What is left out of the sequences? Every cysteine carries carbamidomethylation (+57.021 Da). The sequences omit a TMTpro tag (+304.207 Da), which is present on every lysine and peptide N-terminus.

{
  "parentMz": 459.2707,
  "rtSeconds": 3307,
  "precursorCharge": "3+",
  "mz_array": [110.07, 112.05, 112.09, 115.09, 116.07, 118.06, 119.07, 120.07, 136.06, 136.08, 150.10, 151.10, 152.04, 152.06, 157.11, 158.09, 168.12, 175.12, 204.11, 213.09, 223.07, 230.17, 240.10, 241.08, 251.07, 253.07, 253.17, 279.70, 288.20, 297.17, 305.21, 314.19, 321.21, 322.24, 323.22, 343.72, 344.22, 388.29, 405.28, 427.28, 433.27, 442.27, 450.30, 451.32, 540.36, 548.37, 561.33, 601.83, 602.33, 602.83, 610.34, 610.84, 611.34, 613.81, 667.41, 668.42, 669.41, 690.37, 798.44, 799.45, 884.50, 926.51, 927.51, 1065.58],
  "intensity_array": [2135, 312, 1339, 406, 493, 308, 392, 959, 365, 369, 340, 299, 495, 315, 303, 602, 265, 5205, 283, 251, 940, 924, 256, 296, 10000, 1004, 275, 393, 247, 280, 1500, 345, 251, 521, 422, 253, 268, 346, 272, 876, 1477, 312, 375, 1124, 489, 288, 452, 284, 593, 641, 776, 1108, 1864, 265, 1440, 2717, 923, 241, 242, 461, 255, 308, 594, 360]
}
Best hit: QQEEILRR
Conf.: 99%
Mods: only the fixed ones | Calculated mass: 1374.7904 Da | Mass error: -0.1 ppm | Protein match: GRB10-interacting GYF protein 2 (GIGYF2, Q6Y7W6)
Peak identities: 112.09 -> imm R-NH3, 157.11 -> y1-H2O, 158.09 -> y1-NH3, 175.12 -> y1, 305.21 -> tag ion, 314.19 -> y2-NH3, 343.72 -> y5 2+, 405.28 -> a1, 427.28 -> y3-NH3, 433.27 -> b1, 540.36 -> y4-NH3, 561.33 -> b2, 668.42 -> y5-H2O, 669.41 -> y5-NH3, 690.37 -> b3, 798.44 -> y6-NH3, 926.51 -> y7-NH3

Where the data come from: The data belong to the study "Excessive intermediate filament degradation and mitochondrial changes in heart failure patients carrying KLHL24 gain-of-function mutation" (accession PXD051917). The sample originates from Homo sapiens. Peptides were produced with trypsin as the protease. Peptides were fragmented with HCD and the spectra were recorded on Orbitrap Exploris 480.